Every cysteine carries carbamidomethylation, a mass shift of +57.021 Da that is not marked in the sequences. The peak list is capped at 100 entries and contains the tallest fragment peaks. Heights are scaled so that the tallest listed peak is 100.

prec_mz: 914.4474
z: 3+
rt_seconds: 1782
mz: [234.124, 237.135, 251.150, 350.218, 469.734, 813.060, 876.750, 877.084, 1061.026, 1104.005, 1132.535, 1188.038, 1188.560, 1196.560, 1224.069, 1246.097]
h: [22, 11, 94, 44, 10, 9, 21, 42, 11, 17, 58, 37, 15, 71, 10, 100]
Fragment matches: internal HV = 237.135 | b2 = 251.150 | b3 = 350.218 | y7++ = 469.734 | y23+++ = 876.750 | y23+++ isotope = 877.084 | y19++ = 1104.005 | y20++ = 1132.535 | y21-NH3++ = 1188.038 | y21++ = 1196.560 | y22++ = 1246.097
Top hit: IHVQGSSANVTHTINEDERTEFTR
Posterior probability: 60%
Other contenders: none
Observed mass: 2740.320 Da

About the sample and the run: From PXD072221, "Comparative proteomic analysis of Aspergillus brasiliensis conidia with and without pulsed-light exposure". Sample from Aspergillus brasiliensis CBS 101740. Experimental condition: strain: CBS 101740; material: conidia; treatment: pulsed light; dose: 1.24 J/cm2. Proteins were cut into peptides with trypsin. Instrument used: Q Exactive HF.